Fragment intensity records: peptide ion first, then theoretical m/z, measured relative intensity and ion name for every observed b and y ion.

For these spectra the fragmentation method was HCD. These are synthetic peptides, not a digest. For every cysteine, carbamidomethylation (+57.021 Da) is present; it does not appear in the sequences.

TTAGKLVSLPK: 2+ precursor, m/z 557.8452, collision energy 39
147.113	20	y1
203.103	17	b2
244.166	100	y2
274.140	1	b3
331.161	2	b4
357.250	5	y3
392.768	2	y7++
421.279	5	y8++
444.282	13	y4
456.797	9	y9++
459.256	4	b5
507.321	6	y10++
543.350	12	y5
572.340	10	b6
656.434	18	y6
671.409	5	b7
758.441	6	b8
784.529	4	y7
841.551	13	y8
871.525	4	b9
912.588	15	y9
1013.635	1	y10

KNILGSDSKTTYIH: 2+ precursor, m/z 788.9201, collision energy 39
156.077	100	y1
243.145	9	b2
269.161	11	y2
356.229	11	b3
432.224	4	y3
469.313	3	b4
526.335	1	b5
533.272	3	y4
613.367	2	b6
634.320	3	y5
728.394	2	b7
762.414	1	y6
815.426	2	b8
849.446	2	y7
943.521	1	b9
1108.527	3	y10
1334.695	1	y12

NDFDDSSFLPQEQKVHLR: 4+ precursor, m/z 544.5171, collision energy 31
175.119	5	y1
213.135	1	y3++
230.077	6	b2
262.669	1	y4++
288.203	2	y2
377.146	3	b3
378.884	17	y9+++
390.746	1	y6++
416.579	2	y10+++
425.262	7	y3
455.267	1	y7++
492.173	2	b4
519.296	4	y8++
523.623	1	y13+++
524.330	4	y4
567.823	100	y9++
607.199	2	b5
624.365	14	y10++
652.425	2	y5
694.231	1	b6
697.899	6	y11++
741.415	5	y12++
780.484	4	y6
781.263	2	b7
784.931	3	y13++
842.444	3	y14++
899.958	2	y15++
909.526	8	y7
928.332	1	b8
1037.585	2	y8
1134.638	5	y9

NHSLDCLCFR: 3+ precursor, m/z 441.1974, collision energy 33
175.119	45	y1
241.613	2	y3++
252.109	24	b2
284.130	3	b5++
322.187	30	y2
339.141	10	b3
452.225	3	b4
482.218	100	y3
567.252	22	b5
595.302	27	y4
727.283	13	b6
755.333	3	y5

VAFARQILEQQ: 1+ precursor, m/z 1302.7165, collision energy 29
275.135	8	y2
545.319	41	b5
786.462	8	b7
899.546	9	b8
914.505	10	y7
1028.589	100	b9
1156.647	57	b10

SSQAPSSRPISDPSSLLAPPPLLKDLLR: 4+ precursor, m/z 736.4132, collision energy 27
175.071	6	b2
175.119	2	y1
201.147	1	y3++
303.130	22	b3
374.167	43	b4
387.917	1	y10+++
401.287	2	y3
471.220	1	b5
484.319	3	y8++
506.265	1	b10++
516.314	1	y4
532.845	9	y9++
558.252	1	b6
577.357	10	y16+++
581.371	100	y10++
607.294	2	b12++
616.890	27	y11++
644.409	1	y5
655.820	2	b13++
673.432	12	y12++
699.336	2	b14++
729.974	3	y13++
742.852	3	b15++
773.490	3	y14++
795.800	1	y22+++
799.394	4	b16++
809.780	1	b24+++
817.006	2	y15++
824.811	2	y23+++
855.936	3	b17++
857.162	42	y24+++
865.532	5	y16++
880.841	12	y25+++
891.455	2	b18++
966.562	1	y18++
967.630	2	y8
1011.522	1	b10
1064.683	5	y9
1098.554	1	b11
1161.735	19	y10
1213.581	3	b12
1232.772	3	y11
1345.857	1	y12